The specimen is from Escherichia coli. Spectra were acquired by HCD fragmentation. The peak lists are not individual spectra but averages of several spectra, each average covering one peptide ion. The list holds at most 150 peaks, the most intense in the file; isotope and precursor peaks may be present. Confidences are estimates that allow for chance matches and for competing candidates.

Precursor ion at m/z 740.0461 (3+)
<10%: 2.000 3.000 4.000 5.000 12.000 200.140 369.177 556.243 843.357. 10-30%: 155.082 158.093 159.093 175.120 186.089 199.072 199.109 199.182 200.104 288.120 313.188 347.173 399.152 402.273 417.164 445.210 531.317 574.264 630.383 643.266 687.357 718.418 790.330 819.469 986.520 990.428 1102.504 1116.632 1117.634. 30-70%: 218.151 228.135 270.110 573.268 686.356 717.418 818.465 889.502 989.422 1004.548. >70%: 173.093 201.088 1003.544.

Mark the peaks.
218.151 (y2 +AK), 402.273 (y4 +AI), 531.317 (y5 +E), 630.383 (y6 +V), 717.418 (y7 +S), 818.465 (y8 +T), 889.502 (y9 +A), 1003.544 (y10 +N), 1116.632 (y11 +I), 201.088 (b2 +AE), 288.120 (b3 +S), 417.164 (b4 +E), 643.266 (b6 +PE), 790.330 (b7 +F), 989.422 (b9 +AQ), 1102.504 (b10 +L), 200.140 (y2-H2O), 986.520 (y10-NH3), 270.110 (b3-H2O), 399.152 (b4-H2O), 843.357 (b8-H2O), 173.093 (a2), 158.093 (int NA-CO), 186.089 (int NA), 200.104 (int AQ), 228.135 (int IN), 313.188 (int AQL), 347.173 (int FAQ), 445.210 (int PEFA), 573.268 (int PEFAQ), 686.356 (int PEFAQL), 574.264 (int PEFAQ isotope), 687.357 (int PEFAQL isotope), 718.418 (y7 isotope), 819.469 (y8 isotope), 990.428 (b9 isotope), 1004.548 (y10 isotope), 1117.634 (y11 isotope)

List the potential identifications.
AESEPEFAQLINATSVEAIAK
Match probability: 99%